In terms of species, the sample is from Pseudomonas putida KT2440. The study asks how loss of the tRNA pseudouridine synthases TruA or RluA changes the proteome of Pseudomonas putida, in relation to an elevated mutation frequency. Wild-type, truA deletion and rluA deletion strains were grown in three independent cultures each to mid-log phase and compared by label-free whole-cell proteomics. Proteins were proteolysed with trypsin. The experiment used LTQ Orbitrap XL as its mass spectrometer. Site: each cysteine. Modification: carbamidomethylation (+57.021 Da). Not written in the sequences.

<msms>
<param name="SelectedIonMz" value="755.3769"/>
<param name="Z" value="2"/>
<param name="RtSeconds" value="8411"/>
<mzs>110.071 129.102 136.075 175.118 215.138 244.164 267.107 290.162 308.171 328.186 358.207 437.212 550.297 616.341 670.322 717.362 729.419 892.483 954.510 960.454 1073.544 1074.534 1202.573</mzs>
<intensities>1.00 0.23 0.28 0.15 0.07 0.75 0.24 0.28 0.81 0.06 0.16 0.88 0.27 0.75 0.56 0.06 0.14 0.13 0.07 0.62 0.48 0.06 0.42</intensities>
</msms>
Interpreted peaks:
110.071	imm H
129.102	y1-H2O+
244.164	y2+
267.107	HE internal
290.162	b3-H2O+
308.171	b3+
358.207	y3+
437.212	b4+
550.297	b5+
670.322	y11++
717.362	y6+
960.454	y8+
1073.544	y9+
1202.573	y10+
First choice: GLHELGWMVENPK [uncertain, 50%]; alternatively GLHEIGWMVENPK [uncertain, 50%]
These differ only by I and L, which have the same mass.